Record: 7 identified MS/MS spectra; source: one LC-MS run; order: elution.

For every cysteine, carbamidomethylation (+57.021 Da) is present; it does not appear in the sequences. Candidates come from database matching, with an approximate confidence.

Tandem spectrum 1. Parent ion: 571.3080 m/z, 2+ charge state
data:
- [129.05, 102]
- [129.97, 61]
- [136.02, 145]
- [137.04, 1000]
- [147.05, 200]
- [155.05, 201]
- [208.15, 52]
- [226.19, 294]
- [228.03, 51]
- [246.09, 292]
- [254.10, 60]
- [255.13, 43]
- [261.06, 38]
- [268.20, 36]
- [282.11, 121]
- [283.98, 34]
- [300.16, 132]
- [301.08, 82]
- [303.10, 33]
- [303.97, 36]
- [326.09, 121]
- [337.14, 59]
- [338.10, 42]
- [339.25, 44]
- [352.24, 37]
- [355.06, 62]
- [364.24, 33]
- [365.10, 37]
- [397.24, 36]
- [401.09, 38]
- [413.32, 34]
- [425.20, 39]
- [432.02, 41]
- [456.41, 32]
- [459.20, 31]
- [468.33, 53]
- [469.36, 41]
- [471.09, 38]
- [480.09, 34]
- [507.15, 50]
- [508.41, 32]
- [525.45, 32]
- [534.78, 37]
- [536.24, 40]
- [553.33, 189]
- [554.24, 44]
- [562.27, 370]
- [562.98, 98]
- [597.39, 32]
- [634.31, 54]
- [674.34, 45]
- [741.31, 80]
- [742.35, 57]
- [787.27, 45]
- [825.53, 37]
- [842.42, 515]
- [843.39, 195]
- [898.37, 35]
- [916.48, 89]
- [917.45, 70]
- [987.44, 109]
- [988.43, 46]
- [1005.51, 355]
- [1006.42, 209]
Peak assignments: [(155.05, "y1+ +K(+8.01)"), (226.19, "y2+ +A"), (355.06, "y3+ +E"), (468.33, "y4+ +L"), (597.39, "y5+ +E"), (741.31, "y7+ +GS"), (842.42, "y8+ +T"), (1005.51, "y9+ +Y"), (300.16, "b2+ +K(+8.01)Y"), (674.34, "b6+"), (916.48, "b8+ +LE"), (987.44, "b9+ +A"), (137.04, "y1-H2O+"), (208.15, "y2-H2O+"), (337.14, "y3-H2O+"), (282.11, "b2-H2O+"), (898.37, "b8-H2O+"), (562.27, "precursor-H2O++"), (136.02, "imm Y"), (843.39, "y8+ isotope"), (1006.42, "y9+ isotope")]
Suggested sequence: K(+8.01)YTGSELEAK(+8.01) [99%]
PTMs: a heavy SILAC label on K1 and a heavy SILAC label on K10 | Error: +1.5 ppm | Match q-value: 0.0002

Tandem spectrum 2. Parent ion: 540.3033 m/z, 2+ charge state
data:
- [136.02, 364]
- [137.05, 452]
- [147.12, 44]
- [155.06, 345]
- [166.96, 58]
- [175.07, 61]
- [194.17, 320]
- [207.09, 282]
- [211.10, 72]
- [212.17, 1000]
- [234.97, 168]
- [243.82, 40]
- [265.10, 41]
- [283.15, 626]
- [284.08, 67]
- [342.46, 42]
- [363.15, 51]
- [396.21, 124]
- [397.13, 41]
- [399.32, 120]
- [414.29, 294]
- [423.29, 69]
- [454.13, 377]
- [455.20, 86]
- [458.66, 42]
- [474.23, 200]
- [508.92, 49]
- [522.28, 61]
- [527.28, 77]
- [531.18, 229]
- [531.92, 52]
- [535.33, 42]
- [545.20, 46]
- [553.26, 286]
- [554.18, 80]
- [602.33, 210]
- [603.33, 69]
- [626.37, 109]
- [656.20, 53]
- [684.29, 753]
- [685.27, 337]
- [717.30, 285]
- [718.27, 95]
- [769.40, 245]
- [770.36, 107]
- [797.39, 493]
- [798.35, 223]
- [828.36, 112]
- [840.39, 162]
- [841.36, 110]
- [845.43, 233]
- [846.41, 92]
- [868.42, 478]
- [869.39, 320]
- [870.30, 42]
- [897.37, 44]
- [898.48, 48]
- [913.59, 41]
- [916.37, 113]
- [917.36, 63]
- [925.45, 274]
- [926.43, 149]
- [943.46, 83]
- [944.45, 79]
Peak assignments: [(155.06, "y1+ +K(+8.01)"), (212.17, "y2+ +G"), (283.15, "y3+ +A"), (396.21, "y4+ +L"), (527.28, "y5+ +M"), (626.37, "y6+ +V"), (913.59, "y9+ +ATD"), (454.13, "b4+"), (553.26, "b5+ +V"), (684.29, "b6+ +M"), (797.39, "b7+ +L"), (399.32, "b7++"), (868.42, "b8+ +A"), (925.45, "b9+ +G"), (137.05, "y1-H2O+"), (194.17, "y2-H2O+"), (265.10, "y3-H2O+"), (535.33, "b5-H2O+"), (769.40, "a7+"), (840.39, "a8+"), (531.18, "precursor-H2O++"), (397.13, "y4+ isotope"), (455.20, "b4+ isotope"), (554.18, "b5+ isotope"), (685.27, "b6+ isotope"), (798.35, "b7+ isotope"), (869.39, "b8+ isotope"), (926.43, "b9+ isotope")]
Suggested sequence: R(+10.01)ATDVMLAGK(+8.01) [99%]
PTMs: a heavy SILAC label on R1 and a heavy SILAC label on K10 | Error: -0.3 ppm | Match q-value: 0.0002

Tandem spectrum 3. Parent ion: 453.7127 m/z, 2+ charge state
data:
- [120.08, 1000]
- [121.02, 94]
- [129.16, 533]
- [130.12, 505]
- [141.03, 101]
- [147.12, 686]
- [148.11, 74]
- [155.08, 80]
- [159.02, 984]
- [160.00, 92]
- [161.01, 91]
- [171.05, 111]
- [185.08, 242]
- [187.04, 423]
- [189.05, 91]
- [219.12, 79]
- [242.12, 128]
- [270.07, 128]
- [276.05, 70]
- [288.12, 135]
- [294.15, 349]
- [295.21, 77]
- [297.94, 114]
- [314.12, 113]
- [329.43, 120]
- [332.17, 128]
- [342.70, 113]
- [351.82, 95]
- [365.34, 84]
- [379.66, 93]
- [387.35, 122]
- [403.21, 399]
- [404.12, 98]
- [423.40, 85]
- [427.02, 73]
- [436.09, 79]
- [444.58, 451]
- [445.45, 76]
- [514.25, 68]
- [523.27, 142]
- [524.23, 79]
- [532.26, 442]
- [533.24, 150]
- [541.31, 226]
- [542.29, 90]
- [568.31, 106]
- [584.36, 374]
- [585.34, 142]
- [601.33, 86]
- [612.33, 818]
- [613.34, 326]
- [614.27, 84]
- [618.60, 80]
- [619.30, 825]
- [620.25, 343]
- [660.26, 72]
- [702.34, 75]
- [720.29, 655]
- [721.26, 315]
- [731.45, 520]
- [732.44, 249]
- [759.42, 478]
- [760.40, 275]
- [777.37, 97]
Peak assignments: [(185.08, "y1+ +R(+10.01)"), (332.17, "y2+ +F"), (403.21, "y3+ +A"), (532.26, "y4+ +E"), (619.30, "y5+ +S"), (720.29, "y6+ +T"), (187.04, "b2+ +DA"), (288.12, "b3+ +T"), (314.12, "y2-H2O+"), (514.25, "y4-H2O+"), (702.34, "y6-H2O+"), (270.07, "b3-H2O+"), (159.02, "a2+"), (444.58, "precursor-H2O++"), (120.08, "imm F"), (404.12, "y3+ isotope"), (533.24, "y4+ isotope"), (620.25, "y5+ isotope"), (721.26, "y6+ isotope")]
Suggested sequence: DATSEAFR(+10.01) [99%]
PTMs: a heavy SILAC label on R8 | Error: -1.1 ppm | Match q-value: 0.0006

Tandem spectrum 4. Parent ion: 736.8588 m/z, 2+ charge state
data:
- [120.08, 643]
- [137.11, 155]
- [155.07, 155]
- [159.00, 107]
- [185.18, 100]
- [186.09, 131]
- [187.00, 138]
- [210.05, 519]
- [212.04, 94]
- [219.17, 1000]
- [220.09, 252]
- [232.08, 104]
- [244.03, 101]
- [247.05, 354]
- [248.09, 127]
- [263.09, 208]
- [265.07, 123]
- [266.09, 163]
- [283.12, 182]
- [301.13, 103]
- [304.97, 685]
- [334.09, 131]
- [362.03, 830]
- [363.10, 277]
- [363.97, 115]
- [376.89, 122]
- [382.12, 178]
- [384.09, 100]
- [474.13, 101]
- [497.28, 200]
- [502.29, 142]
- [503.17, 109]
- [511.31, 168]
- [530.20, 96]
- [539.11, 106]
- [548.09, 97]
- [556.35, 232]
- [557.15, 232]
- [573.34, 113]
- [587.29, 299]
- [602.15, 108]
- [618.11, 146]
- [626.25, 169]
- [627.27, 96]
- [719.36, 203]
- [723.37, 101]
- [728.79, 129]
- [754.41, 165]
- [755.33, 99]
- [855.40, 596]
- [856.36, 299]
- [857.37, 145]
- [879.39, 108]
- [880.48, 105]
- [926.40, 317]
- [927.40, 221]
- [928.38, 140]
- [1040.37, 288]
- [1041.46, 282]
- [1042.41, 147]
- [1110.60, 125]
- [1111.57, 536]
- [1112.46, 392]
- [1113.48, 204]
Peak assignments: [(155.07, "y1+ +K(+8.01)"), (283.12, "y2+ +Q"), (382.12, "y3+ +V"), (497.28, "y4+ +D"), (626.25, "y5+ +E"), (754.41, "y6+ +Q"), (855.40, "y7+ +T"), (926.40, "y8+ +A"), (1040.37, "y9+ +N"), (1111.57, "y10+ +A"), (556.35, "y10++"), (247.05, "b2+ +VF"), (362.03, "b3+ +D"), (618.11, "b6+ +ANA"), (719.36, "b7+ +T"), (137.11, "y1-H2O+"), (265.07, "y2-H2O+"), (266.09, "y2-NH3+"), (530.20, "b5-NH3+"), (219.17, "a2+"), (334.09, "a3+"), (120.08, "imm F"), (363.10, "b3+ isotope"), (755.33, "y6+ isotope"), (856.36, "y7+ isotope"), (927.40, "y8+ isotope"), (1112.46, "y10+ isotope")]
Suggested sequence: VFDANATQEDVQK(+8.01) [99%]
PTMs: a heavy SILAC label on K13 | Error: -0.3 ppm | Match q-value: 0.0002

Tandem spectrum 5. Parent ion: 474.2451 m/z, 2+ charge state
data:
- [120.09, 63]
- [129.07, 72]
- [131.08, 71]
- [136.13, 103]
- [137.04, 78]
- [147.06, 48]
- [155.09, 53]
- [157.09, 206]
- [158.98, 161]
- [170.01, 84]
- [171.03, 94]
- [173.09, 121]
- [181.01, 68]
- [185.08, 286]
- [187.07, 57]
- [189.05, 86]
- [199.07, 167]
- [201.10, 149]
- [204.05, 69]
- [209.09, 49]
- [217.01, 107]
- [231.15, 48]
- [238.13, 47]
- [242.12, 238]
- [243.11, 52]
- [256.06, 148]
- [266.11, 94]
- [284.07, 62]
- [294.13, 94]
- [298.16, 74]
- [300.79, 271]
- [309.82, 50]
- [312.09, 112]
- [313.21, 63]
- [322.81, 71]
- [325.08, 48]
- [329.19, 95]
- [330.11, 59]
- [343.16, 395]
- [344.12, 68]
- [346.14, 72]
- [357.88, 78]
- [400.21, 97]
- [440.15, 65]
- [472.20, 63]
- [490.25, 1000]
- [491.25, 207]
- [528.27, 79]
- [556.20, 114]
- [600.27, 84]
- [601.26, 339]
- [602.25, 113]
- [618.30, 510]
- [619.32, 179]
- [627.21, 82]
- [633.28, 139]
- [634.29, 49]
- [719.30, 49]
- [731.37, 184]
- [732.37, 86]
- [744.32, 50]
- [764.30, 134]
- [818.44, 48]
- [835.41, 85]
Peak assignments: [(185.08, "y1+ +R(+10.01)"), (256.06, "y2+ +A"), (343.16, "y3+ +S"), (490.25, "y4+ +F"), (618.30, "y5+ +Q"), (309.82, "y5++"), (731.37, "y6+ +L"), (818.44, "y7+ +S"), (217.01, "b2+ +ES"), (330.11, "b3+ +L"), (238.13, "y2-H2O+"), (325.08, "y3-H2O+"), (472.20, "y4-H2O+"), (600.27, "y5-H2O+"), (601.26, "y5-NH3+"), (199.07, "b2-H2O+"), (312.09, "b3-H2O+"), (440.15, "b4-H2O+"), (189.05, "a2+"), (120.09, "imm F"), (491.25, "y4+ isotope"), (602.25, "y5-NH3+ isotope"), (619.32, "y5+ isotope"), (732.37, "y6+ isotope")]
Suggested sequence: ESLQFSAR(+10.01) [99%]
PTMs: a heavy SILAC label on R8 | Error: +0.9 ppm | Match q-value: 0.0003

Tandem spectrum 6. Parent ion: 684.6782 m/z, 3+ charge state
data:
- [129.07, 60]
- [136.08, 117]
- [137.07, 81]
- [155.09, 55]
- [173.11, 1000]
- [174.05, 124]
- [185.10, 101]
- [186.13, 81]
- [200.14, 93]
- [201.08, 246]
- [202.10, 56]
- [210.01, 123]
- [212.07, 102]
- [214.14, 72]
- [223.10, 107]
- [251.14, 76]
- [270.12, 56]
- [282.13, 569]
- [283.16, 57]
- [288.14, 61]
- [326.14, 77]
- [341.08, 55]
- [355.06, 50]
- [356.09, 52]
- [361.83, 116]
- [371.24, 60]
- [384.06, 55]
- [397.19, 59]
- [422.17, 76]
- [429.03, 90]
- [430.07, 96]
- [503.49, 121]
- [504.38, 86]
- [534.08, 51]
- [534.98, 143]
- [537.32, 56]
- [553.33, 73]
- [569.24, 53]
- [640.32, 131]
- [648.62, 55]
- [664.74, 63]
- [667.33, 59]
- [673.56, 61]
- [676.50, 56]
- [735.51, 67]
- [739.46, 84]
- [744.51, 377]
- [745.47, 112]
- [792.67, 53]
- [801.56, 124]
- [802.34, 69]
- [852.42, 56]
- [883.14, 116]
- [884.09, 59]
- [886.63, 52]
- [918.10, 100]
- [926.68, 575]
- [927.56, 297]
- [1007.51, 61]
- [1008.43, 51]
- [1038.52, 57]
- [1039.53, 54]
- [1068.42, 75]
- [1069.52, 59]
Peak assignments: [(155.09, "y1+ +K(+8.01)"), (212.07, "y2+ +G"), (326.14, "y3+ +N"), (397.19, "y4+ +A"), (640.32, "y6+ +NE"), (739.46, "y7+ +V"), (852.42, "y8+ +L"), (1038.52, "y10+ +SV"), (744.51, "y14++"), (801.56, "y15++ +N"), (534.98, "y15+++"), (883.14, "y16++ +Y"), (926.68, "y17++ +S"), (201.08, "b2+ +SI"), (288.14, "b3+ +S"), (270.12, "b3-H2O+"), (173.11, "a2+"), (136.08, "imm Y")]
Suggested sequence: SISYNPSQHSVLVNEANGK(+8.01) [99%]
PTMs: a heavy SILAC label on K19 | Error: -1.7 ppm | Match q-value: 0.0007

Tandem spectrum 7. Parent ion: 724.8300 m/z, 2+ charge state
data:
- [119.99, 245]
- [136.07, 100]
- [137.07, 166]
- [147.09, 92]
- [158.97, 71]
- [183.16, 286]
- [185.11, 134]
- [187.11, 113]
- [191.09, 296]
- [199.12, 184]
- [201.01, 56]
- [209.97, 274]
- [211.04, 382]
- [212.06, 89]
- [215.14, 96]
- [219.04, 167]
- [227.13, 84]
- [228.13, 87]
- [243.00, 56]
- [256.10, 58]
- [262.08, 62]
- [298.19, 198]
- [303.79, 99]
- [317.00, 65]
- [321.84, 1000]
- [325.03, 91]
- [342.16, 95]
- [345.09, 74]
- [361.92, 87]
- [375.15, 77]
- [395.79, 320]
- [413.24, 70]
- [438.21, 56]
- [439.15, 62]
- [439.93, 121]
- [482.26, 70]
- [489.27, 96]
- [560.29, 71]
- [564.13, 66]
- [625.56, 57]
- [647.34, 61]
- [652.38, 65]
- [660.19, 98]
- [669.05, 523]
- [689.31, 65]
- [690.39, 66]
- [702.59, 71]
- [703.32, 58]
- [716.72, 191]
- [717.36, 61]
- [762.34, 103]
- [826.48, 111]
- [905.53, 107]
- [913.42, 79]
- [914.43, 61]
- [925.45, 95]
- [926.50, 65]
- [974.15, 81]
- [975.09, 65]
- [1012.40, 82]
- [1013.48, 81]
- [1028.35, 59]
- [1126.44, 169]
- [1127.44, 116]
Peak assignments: [(185.11, "y1+ +R(+10.01)"), (298.19, "y2+ +L"), (413.24, "y3+ +D"), (826.48, "y7+"), (913.42, "y8+ +S"), (1028.35, "y9+ +D"), (689.31, "y12++ +FSD"), (219.04, "b2+ +AF"), (1126.44, "y10-NH3+"), (201.01, "b2-H2O+"), (191.09, "a2+"), (119.99, "imm F"), (1127.44, "y10-NH3+ isotope")]
Suggested sequence: AFSDDSGENIDLR(+10.01) [99%]
PTMs: a heavy SILAC label on R13 | Error: -0.0 ppm | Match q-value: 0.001

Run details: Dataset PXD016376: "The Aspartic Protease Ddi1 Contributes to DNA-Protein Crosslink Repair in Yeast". Taxon: Saccharomyces cerevisiae. Conditions of this sample: material: chromatin fraction. The proteins were cleaved with trypsin. Spectra were acquired by HCD fragmentation; the instrument was Orbitrap Fusion. Expect fragment mass errors of up to 0.5 m/z.